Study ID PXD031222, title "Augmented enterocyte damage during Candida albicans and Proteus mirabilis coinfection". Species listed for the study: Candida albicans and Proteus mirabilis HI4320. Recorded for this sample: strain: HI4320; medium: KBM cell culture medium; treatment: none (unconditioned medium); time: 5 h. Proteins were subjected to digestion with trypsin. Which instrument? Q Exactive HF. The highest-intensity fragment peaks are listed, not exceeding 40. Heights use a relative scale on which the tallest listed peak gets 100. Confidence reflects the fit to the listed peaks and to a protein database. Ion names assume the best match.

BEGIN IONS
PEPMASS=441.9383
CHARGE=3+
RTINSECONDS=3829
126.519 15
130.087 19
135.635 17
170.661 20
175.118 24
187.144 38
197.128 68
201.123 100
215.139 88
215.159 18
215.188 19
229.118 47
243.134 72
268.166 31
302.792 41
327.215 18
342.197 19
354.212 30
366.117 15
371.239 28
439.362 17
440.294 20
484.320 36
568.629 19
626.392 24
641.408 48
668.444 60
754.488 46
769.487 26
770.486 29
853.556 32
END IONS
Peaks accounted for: 641.408 (y6), 754.488 (y7 +I), 853.556 (y8 +V), 229.118 (b2 +VE), 342.197 (b3 +I), 130.087 (y1-NH3), 201.123 (a2), 327.215 (int. AVR), 440.294 (int. IAVR)
Best match: VEIEVIAVRPAK (confidence 90%)
Formula: C60H106N16O17
Mass error: +0.7 ppm
Intensity explained: 32%
Bond coverage: 5 of 11
From protein: Endoribonuclease (PMI2833, B4EZ73)
Residues: 154-165
Protein's organism: Proteus mirabilis
Measured neutral mass: 1322.793 Da